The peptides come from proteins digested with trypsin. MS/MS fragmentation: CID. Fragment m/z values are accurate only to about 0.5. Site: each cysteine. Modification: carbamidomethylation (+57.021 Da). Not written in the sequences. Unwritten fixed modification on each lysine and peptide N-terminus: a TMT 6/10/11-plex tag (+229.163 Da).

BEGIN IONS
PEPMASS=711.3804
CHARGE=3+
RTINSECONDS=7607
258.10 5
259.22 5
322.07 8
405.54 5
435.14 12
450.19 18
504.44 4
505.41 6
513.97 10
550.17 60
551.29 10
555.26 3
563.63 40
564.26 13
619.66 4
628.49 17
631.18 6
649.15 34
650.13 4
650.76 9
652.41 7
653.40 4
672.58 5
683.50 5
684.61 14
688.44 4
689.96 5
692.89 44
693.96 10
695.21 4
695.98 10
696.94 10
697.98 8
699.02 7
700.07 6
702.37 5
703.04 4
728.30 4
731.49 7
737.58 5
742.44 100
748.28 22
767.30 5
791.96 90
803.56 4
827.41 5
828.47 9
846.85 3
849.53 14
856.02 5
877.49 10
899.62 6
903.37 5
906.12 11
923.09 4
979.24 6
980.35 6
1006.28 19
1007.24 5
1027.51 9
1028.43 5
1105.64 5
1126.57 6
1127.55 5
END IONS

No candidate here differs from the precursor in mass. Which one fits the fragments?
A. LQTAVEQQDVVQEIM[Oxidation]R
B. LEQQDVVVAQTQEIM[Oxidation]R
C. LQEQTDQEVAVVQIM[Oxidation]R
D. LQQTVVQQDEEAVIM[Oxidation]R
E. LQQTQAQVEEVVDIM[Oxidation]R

E, that is, LQQTQAQVEEVVDIM[Oxidation]R.

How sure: 99%
Explained peaks:
b11++	742.44
b12++	791.96
y4	550.17
b10++	692.89
b8++	563.63
y5	649.15
y6	748.28
y8	1006.28
b6++	450.19
b9++	628.49
b13++	849.53
y3	435.14
b14++	906.12
y4 isotope	551.29
y7	877.49
b5	828.47
b7	1027.51
y2	322.07
y5-H2O	631.18
b6	899.62
b8	1126.57
b7 isotope	1028.43
y9	1105.64
y13++	767.30
b8 isotope	1127.55
y8 isotope	1007.24
y5 isotope	650.13